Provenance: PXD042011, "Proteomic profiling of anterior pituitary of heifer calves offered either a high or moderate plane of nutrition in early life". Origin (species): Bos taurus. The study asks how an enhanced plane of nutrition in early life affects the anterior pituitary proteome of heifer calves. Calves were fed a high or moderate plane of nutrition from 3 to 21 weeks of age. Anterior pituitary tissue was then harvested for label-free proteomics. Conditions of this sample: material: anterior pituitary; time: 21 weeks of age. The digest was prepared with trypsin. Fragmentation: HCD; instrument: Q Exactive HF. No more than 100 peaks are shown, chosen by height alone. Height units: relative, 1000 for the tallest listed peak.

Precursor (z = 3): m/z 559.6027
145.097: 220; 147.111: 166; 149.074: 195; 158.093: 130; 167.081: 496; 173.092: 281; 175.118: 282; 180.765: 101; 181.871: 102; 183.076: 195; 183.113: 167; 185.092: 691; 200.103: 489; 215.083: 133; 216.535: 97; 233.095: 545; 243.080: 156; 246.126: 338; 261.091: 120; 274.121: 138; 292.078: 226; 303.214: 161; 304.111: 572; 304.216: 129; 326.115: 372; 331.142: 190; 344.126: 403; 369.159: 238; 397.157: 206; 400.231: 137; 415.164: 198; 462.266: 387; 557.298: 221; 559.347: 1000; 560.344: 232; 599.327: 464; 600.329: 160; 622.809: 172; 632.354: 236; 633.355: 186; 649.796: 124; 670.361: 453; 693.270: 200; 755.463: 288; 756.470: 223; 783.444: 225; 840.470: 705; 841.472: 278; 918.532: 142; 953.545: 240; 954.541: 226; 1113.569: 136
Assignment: EMTAMC[+57.0215]LGLAHSLSR
Match probability: 99%
Alternative assignments: n/a
Formula: C68H117N21O22S3
Calculated mass: 1675.7844 Da
Precursor error: +1.1 ppm
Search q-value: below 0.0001
Taxon: Bos taurus
Order not fixed by the main ion series: E1-M2, T3-A4, S12-S14
Identified fragments: internal TA-CO (145.097); y1-NH3 (158.093); internal TA (173.092); y1 (175.118); a2 (233.095); b2-H2O (243.080); internal C[+57.0215]L-CO (246.126); b2 (261.091); internal C[+57.0215]L (274.121); internal MC[+57.0215] (292.078); internal C[+57.0215]LG (331.142); b3-H2O (344.126); b4-H2O (415.164); y4 (462.266); y10++ (557.298); y5 (599.327); y5 13C (600.329); y11++ (622.809); y6 (670.361); y7 (783.444); y8 (840.470); y8 13C (841.472); y9 (953.545); y9 13C (954.541); y10 (1113.569)